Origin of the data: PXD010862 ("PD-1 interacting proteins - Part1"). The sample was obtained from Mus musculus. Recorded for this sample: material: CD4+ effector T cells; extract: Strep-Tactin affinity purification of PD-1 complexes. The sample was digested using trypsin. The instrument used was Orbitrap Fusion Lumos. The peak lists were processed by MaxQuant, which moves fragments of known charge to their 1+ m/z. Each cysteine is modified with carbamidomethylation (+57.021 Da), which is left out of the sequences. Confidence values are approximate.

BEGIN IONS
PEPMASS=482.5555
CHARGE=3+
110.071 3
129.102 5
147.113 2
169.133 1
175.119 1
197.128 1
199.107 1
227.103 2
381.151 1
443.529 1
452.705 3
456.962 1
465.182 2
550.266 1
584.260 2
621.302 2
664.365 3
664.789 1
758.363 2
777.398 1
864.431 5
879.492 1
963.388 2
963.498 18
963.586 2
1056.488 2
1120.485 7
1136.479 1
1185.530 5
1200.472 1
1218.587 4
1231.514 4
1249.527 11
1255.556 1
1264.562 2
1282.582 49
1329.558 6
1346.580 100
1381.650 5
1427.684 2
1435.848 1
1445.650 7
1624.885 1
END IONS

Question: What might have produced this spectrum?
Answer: VPENTM(ox)HAM(ox)QQK
Confidence in the match: 99%

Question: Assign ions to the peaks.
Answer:
1346.58,y_11
1282.58,y_11-64
1249.53,y_10
1445.65,precursor
1120.49,y_9
1329.56,y_11-17
1185.53,y_10-64
129.10,y_1-18
1231.51,y_10-18
110.07,imm(H)
1056.49,y_9-64
621.30,y_5
758.36,y_6
227.10,int(PE)
147.11,y_1
197.13,b_2
199.11,int(PE-28)
169.13,a_2
550.27,y_4
664.79,y_11-18^2

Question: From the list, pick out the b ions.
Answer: b2.

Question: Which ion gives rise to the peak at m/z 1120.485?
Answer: The peak at m/z 1120.485 is assigned to y_9, which represents the last 9 residues (NTMHAMQQK), charge 1+.

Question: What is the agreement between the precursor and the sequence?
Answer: Calc. m/z 482.5552, error +0.5 ppm.